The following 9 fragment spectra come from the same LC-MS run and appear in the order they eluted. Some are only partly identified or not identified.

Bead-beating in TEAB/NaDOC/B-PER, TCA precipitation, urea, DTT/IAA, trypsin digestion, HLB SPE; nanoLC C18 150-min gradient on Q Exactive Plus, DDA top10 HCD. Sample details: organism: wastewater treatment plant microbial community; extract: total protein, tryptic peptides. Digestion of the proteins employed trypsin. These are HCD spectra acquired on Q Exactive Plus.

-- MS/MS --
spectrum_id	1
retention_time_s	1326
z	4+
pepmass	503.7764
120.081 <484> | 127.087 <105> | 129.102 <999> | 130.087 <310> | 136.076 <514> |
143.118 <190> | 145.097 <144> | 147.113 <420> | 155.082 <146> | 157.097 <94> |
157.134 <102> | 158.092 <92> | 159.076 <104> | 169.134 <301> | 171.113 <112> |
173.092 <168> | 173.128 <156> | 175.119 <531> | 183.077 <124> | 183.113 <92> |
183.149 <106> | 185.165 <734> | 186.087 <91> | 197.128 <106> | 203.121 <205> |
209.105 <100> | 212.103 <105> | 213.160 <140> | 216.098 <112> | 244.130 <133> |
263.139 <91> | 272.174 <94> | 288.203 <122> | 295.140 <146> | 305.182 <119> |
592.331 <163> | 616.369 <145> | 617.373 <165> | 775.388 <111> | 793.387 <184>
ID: SQKHPVIAVTGSSGAGTSTVK
Match confidence: 60%
What each peak is: 129.102 -> y1-H2O+; 147.113 -> y1+; 130.087 -> y1-NH3+; 592.331 -> y6+; 216.098 -> b2+

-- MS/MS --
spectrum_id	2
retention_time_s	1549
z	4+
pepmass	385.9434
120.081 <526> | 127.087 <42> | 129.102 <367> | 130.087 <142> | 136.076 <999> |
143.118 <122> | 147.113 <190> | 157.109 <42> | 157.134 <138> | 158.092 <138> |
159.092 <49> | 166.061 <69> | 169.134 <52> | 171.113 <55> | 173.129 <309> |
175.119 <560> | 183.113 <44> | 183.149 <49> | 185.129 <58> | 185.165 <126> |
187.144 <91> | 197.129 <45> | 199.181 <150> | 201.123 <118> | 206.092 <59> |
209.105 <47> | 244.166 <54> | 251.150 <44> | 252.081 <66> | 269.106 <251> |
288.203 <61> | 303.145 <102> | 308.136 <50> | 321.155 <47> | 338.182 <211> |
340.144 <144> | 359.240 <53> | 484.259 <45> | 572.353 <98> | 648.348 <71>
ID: MHAAYYRPGGVYR
Match confidence: 99%
PTMs: none
Calculated monoisotopic mass: 1539.7405 Da
Mass error: +2.6 ppm
What each peak is: 136.076 -> immonium Y; 175.119 -> y1+; 269.106 -> b2+; 338.182 -> y2+; 340.144 -> b3+; 158.092 -> y1-NH3+; 648.348 -> y6+; 206.092 -> b4++; 321.155 -> y2-NH3+; 209.105 -> int(HA); 484.259 -> y8++; 157.109 -> y1-H2O+

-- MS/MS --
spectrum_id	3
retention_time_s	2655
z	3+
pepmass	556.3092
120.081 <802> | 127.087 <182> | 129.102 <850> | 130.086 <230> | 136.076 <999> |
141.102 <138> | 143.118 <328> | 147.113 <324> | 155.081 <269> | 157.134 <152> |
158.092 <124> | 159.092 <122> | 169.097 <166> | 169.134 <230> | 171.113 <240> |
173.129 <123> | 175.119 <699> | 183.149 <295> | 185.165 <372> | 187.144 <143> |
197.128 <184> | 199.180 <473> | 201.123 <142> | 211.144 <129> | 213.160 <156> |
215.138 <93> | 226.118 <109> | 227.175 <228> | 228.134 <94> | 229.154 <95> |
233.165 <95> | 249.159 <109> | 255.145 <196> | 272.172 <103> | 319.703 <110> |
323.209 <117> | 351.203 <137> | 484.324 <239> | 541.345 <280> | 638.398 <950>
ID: VAGDKTDVSGVPGPVIR
Match confidence: 90%
PTMs: none
Calculated monoisotopic mass: 1665.9050 Da
Mass error: +0.5 ppm
What each peak is: 638.398 -> y6+; 175.119 -> y1+; 143.118 -> a2+; 541.345 -> y5+; 171.113 -> b2+; 484.324 -> y4+; 351.203 -> int(VPGP); 158.092 -> y1-NH3+; 319.703 -> y6++; 228.134 -> b3+

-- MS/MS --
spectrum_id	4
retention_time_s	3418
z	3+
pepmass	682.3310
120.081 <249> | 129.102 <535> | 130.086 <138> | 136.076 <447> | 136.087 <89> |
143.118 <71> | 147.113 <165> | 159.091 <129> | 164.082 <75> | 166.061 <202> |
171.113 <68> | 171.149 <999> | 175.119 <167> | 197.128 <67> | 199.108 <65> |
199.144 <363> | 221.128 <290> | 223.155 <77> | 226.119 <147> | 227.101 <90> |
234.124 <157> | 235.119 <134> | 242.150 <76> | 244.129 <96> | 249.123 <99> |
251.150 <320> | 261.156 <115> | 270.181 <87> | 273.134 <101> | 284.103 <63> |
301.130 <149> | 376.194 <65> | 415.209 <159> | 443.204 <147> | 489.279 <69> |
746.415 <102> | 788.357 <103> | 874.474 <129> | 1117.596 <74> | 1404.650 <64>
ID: VVAAYHPEFDKPDEWNK
Match confidence: 90%
PTMs: none
Calculated monoisotopic mass: 2043.9690 Da
Mass error: +1.0 ppm
What each peak is: 171.149 -> a2+; 129.102 -> y1-H2O+; 136.076 -> immonium Y; 199.144 -> b2+; 120.081 -> immonium F; 147.113 -> y1+; 301.130 -> int(YH); 443.204 -> int(AAYH); 130.086 -> y1-NH3+; 235.119 -> int(HP); 159.091 -> immonium W; 261.156 -> y2+; 788.357 -> y6+; 273.134 -> int(YH-CO); 244.129 -> y2-NH3+; 227.101 -> int(PE); 270.181 -> b3+; 242.150 -> int(VAA); 143.118 -> int(VA-CO); 171.113 -> int(VA); 199.108 -> int(PE-CO); 1404.650 -> y11+

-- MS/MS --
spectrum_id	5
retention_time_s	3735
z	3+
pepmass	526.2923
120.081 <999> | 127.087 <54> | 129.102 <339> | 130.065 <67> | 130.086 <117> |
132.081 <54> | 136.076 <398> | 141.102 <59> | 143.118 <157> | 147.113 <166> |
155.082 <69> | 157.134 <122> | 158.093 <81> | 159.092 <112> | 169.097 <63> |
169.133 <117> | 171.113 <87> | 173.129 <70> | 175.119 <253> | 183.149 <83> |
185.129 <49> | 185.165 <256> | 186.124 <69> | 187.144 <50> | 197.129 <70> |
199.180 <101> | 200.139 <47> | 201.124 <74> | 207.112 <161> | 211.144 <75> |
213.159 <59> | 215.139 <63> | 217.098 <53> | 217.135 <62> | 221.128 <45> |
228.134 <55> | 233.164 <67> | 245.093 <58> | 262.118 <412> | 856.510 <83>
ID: VLGGEGAHGMLILGPR
Match confidence: 60%
What each peak is: 185.165 -> a2+; 175.119 -> y1+; 856.510 -> y8+; 158.093 -> y1-NH3+; 213.159 -> b2+

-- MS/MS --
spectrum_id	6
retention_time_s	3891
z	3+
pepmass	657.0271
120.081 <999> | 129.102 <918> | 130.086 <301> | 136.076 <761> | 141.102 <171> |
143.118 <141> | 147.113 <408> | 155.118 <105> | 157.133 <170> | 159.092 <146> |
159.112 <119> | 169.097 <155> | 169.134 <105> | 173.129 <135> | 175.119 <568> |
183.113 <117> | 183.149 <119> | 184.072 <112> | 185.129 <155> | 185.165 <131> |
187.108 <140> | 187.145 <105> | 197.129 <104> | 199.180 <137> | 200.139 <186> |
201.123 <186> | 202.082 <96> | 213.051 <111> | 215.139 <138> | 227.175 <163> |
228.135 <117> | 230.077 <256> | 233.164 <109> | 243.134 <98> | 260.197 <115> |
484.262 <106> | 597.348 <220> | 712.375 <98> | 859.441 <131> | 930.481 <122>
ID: KALAAGGQGVSVAFDLATHR
Match confidence: 90%
PTMs: none
Calculated monoisotopic mass: 1968.0541 Da
Mass error: +2.7 ppm
What each peak is: 120.081 -> immonium F; 175.119 -> y1+; 597.348 -> y5+; 200.139 -> b2+; 859.441 -> y7+; 930.481 -> y8+; 183.113 -> b2-NH3+; 484.262 -> y4+; 712.375 -> y6+

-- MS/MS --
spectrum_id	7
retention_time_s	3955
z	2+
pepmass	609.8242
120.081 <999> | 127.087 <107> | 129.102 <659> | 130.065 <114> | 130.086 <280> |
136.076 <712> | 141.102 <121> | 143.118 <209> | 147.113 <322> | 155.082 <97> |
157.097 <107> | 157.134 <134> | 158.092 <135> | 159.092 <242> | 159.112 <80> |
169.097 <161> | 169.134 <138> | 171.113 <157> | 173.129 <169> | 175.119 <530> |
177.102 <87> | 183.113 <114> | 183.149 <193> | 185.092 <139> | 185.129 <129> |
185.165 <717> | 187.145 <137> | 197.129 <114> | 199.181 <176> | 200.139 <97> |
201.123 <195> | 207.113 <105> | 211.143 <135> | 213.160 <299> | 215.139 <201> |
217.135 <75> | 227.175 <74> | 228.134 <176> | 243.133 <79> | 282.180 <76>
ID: VLENAMSDLVK
Match confidence: 60%
What each peak is: 185.165 -> a2+; 129.102 -> y1-H2O+; 147.113 -> y1+; 213.160 -> b2+; 130.086 -> y1-NH3+

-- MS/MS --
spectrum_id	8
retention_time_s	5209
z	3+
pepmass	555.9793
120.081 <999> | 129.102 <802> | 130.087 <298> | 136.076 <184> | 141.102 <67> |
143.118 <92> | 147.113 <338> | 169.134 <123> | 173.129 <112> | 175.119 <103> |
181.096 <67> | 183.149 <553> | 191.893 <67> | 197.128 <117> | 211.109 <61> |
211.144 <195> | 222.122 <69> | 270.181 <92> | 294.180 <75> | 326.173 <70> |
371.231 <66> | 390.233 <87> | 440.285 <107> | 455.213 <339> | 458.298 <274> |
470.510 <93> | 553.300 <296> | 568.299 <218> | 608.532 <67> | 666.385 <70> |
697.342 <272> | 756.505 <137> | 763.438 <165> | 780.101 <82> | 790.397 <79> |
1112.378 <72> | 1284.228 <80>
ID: KAGESIFGIPIYGSVK
Match confidence: 90%
PTMs: none
Calculated monoisotopic mass: 1664.9138 Da
Mass error: +1.4 ppm
What each peak is: 120.081 -> b3-H2O++; 129.102 -> y1-H2O+; 147.113 -> y1+; 130.087 -> y1-NH3+; 553.300 -> y5+; 136.076 -> immonium Y; 763.438 -> y7+; 390.233 -> y4+; 666.385 -> y6+

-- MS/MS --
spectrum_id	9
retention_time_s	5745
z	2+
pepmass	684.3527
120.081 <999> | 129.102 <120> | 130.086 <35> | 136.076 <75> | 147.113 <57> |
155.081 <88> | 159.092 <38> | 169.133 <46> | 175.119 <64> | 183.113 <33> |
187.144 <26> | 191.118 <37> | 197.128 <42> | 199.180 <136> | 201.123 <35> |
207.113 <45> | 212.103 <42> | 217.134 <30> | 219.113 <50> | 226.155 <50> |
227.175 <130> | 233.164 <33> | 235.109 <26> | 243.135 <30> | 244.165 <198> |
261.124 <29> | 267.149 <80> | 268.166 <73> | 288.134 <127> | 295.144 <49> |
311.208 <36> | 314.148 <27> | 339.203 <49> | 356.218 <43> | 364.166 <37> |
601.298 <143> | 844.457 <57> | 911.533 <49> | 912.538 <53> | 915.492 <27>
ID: ASFFAPGLAFDPK
Match confidence: 90%
PTMs: none
Calculated monoisotopic mass: 1366.6921 Da
Mass error: -0.9 ppm
What each peak is: 120.081 -> immonium F; 244.165 -> y2+; 601.298 -> int(PGLAFD); 288.134 -> b3-H2O+; 129.102 -> y1-H2O+; 155.081 -> int(PG); 267.149 -> int(FF-CO); 268.166 -> int(PGL); 147.113 -> y1+; 844.457 -> y8+; 219.113 -> int(FA); 226.155 -> y2-H2O+; 339.203 -> int(APGL); 295.144 -> int(FF); 207.113 -> int(SF-CO); 191.118 -> int(FA-CO); 130.086 -> y1-NH3+; 915.492 -> y9+; 235.109 -> int(SF)